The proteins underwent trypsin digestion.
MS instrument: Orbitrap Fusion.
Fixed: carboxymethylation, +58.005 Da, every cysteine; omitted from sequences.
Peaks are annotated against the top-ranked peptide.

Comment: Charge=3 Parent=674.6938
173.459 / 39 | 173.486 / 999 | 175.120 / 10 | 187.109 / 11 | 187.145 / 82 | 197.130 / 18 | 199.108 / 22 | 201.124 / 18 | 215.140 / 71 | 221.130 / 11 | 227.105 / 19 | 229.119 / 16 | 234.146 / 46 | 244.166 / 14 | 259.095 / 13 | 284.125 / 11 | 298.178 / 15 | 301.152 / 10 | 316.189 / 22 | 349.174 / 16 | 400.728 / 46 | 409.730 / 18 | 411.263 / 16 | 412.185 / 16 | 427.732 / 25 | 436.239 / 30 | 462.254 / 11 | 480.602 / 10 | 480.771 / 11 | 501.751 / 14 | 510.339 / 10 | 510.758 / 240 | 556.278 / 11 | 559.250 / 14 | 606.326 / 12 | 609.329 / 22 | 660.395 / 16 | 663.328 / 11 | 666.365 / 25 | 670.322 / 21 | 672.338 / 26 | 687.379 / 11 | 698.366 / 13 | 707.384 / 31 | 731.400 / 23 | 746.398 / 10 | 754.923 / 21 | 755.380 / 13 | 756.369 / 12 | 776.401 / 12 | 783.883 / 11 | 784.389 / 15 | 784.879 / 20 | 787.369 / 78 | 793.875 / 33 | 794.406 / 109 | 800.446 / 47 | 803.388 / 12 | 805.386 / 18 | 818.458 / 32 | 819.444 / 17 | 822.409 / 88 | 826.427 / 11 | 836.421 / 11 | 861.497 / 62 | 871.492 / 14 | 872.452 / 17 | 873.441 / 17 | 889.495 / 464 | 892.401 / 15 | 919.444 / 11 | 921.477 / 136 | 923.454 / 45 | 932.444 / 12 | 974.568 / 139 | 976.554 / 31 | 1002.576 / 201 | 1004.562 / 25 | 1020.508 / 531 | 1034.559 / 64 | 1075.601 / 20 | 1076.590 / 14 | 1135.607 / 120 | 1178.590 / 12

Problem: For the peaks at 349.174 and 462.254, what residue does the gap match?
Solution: The two peaks differ by 113.080; this matches leucine or isoleucine (L/I), residue mass 113.084.

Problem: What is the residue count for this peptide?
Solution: The peptide is 18 residues long.

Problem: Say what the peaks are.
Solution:
y9: 1020.508
b8: 889.495
y9²⁺: 510.758
b9: 1002.576
y7: 794.406
a8: 861.497
b7-H2O: 800.446
y2: 234.146
b7-H2O²⁺: 400.728
y8: 923.454
b7: 818.458
b13²⁺: 707.384
internal PEGQFI: 672.338
internal PE-CO: 199.108
y5: 609.329
internal PE: 227.105
internal ID-CO: 201.124
b7²⁺: 409.730
y3: 349.174
internal ID: 229.119
internal PEGQ: 412.185
b8-H2O: 871.492
y9-H2O²⁺: 501.751
y7-H2O: 776.401
b11-NH3²⁺: 606.326
y4: 462.254
internal PEG: 284.125

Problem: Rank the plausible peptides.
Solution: YRILNASAIPEGQFIDSK 99%

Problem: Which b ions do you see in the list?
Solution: b7, b8, b9 and b13.

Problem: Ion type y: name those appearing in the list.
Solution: y2, y3, y4, y5, y7, y8 and y9.